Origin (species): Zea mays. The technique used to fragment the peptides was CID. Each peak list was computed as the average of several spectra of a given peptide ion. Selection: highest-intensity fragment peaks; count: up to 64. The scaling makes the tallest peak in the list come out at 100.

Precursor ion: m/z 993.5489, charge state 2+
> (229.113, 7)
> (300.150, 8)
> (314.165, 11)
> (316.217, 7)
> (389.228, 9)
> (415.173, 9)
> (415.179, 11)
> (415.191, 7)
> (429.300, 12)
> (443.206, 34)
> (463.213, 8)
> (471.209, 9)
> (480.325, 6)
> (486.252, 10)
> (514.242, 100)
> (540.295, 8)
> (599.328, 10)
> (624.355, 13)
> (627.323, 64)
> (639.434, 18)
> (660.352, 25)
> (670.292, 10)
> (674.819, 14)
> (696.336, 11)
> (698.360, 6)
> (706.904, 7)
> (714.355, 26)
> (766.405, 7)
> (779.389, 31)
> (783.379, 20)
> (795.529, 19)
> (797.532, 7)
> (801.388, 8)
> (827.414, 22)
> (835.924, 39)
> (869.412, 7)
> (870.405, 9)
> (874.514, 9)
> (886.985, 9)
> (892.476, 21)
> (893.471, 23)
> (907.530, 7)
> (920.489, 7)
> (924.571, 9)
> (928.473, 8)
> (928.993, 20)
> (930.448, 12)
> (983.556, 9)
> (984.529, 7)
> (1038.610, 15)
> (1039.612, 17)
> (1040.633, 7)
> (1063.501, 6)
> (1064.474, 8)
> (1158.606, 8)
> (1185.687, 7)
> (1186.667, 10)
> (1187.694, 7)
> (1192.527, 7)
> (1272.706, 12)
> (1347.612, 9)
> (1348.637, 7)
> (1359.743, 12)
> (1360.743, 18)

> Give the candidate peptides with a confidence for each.
#1 DVVEAISSFNERPIILAL | 99%

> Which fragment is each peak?
y3 316.217 | y4 429.300 | y6 639.434 | y7 795.529 | y8 924.571 | y9 1038.610 | y10 1185.687 | y11 1272.706 | y12 1359.743 | b3 314.165 | b4 443.206 | b5 514.242 | b6 627.323 | b7 714.355 | b8 801.388 | b12 1347.612 | b14++ 779.389 | b15++ 835.924 | b16++ 892.476 | b7-H2O 696.336 | b8-H2O 783.379 | b9-H2O 930.448 | b15-NH3++ 827.414 | a5 486.252 | a6 599.328 | parent-H2O++ 984.529 | int(VE) 229.113 | int(VEA) 300.150 | int(RPII) 480.325 | y9 isotope 1039.612 | y9 2nd isotope 1040.633 | b12 isotope 1348.637 | y12 isotope 1360.743

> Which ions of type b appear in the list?
b3, b4, b5, b6, b7, b8, b12, b14, b15 and b16.